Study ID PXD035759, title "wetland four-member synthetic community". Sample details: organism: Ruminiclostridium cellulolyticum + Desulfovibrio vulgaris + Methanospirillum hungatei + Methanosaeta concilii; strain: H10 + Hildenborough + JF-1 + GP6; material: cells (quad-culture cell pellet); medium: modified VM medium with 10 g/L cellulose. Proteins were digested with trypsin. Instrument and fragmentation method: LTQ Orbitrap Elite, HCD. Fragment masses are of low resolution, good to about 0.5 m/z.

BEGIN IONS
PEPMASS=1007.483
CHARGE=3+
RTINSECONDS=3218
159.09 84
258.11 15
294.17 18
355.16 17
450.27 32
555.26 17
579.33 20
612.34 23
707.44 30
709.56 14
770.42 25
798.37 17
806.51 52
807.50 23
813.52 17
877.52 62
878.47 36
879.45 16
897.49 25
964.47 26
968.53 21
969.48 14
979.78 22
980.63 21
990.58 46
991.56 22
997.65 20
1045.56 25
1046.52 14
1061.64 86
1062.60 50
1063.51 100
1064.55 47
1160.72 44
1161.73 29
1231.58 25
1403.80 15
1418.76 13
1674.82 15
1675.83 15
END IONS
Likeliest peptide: IASFDDADEVPAWAEGWVALAVQEGVM(ox)K
Estimated confidence: very strong
Other contenders: none
Mods: oxidation on M27
Elemental formula: C136H202N32O44S
Share of listed intensity explained: 80%
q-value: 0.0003
Protein match: SLH domain-containing protein (Ccel_3398, B8I1Q1)
Measured neutral mass: 3019.427 Da
Annotation: Imm-W 159.09, y(2) 294.17, y(4) 450.27, y(5) 579.33, y(6) 707.44, b(13)^2 709.56, y(7) 806.51, y(7) 13C 807.50, y(8) 877.52, y(8) 13C 878.47, b(9) 964.47, y(18)^2 979.78, y(9) 990.58, y(9) 13C 991.56, b(10)-H2O 1045.56, b(10)-H2O 13C 1046.52, y(10) 1061.64, y(10) 13C 1062.60, b(10) 1063.51, b(10) 13C 1064.55, y(11) 1160.72, y(11) 13C 1161.73, b(12) 1231.58, y(13) 1403.80, y(26)^2 1418.76, b(16) 1674.82, b(16) 13C 1675.83